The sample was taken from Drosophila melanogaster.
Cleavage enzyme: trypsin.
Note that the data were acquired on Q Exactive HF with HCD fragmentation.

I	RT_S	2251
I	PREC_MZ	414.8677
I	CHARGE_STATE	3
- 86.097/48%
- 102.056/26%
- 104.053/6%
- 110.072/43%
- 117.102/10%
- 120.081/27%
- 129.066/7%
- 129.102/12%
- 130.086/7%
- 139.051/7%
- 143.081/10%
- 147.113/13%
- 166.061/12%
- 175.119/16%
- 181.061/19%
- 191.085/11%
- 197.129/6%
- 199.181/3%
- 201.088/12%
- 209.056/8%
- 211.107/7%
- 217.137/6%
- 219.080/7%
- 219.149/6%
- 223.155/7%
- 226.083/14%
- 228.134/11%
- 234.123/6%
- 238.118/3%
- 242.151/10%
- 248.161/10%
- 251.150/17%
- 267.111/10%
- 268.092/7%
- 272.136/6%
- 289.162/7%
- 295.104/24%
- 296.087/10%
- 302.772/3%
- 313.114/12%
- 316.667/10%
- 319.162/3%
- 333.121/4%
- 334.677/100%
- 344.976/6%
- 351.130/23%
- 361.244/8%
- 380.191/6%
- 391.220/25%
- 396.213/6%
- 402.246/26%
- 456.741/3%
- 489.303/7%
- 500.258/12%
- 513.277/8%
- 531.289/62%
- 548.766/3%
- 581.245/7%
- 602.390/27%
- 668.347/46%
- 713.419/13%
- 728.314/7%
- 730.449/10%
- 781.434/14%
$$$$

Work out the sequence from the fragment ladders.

The precursor is at m/z 414.8677, its charge is 3+, and its neutral mass is 1241.581 Da.

Stepping through the y ions from the C-terminus, beginning from water plus a proton (19.018):
y1 175.119: +156.101 = R
y2 289.162: +114.043 = N
y3 402.246: +113.084 = L/I
y4 531.289: +129.043 = E
y5 668.347: +137.058 = H
y6 781.434: +113.087 = L/I
From the last y ion to the intact peptide (MH+): 461.15 = residues not identified by this step

Together the steps give <461.15>LHELNR, with each open stretch written as its mass. Leu and Ile weigh the same, so both are written L.

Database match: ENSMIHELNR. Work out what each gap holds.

ENSM weighs 461.158, for the gap of 461.15.
The whole peptide comes to 1241.582 Da, against 1241.581 measured.

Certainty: 99%
Fragment ions:
* 86.10 = immonium L/I
* 102.06 = a1
* 104.05 = immonium M
* 110.07 = immonium H
* 175.12 = y1
* 191.09 = SM-CO internal
* 219.08 = SM internal
* 223.16 = IH-CO internal
* 226.08 = b2-H2O
* 228.13 = LN internal
* 251.15 = IH internal
* 267.11 = HE internal
* 272.14 = y2-NH3
* 289.16 = y2
* 313.11 = b3-H2O
* 333.12 = NSM internal
* 334.68 = y5++
* 380.19 = IHE internal
* 391.22 = y6++
* 402.25 = y3
* 456.74 = y7++
* 500.26 = y8++
* 513.28 = y4-H2O
* 531.29 = y4
* 548.77 = y9-NH3++
* 668.35 = y5
* 781.43 = y6